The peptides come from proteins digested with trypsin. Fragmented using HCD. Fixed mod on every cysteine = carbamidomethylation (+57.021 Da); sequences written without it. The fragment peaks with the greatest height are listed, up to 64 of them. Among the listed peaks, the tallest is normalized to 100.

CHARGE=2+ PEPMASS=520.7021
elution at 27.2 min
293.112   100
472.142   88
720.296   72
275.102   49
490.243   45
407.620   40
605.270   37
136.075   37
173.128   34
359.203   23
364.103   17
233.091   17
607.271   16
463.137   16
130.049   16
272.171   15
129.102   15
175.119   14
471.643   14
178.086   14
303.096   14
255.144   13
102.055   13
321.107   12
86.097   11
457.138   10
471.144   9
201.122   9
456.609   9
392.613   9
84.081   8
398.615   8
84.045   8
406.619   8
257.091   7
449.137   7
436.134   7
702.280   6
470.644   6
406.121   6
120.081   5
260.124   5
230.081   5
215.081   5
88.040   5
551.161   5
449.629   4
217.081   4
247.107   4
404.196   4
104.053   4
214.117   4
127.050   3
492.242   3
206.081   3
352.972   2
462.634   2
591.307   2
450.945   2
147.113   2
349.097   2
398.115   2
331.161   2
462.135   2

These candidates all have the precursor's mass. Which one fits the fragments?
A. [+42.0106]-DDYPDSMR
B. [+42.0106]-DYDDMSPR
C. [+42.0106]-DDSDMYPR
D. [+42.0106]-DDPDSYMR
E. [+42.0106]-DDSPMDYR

B fits best.

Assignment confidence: firm, 99%
Assignments:
293.112	a2
720.296	y6
490.243	y4
605.270	y5
136.075	immonium Y
359.203	y3
130.049	a1
272.171	y2
175.119	y1
303.096	b2-H2O
255.144	y2-NH3
321.107	b2
436.134	b3
702.280	y6-H2O
88.040	immonium D
551.161	b4
104.053	immonium M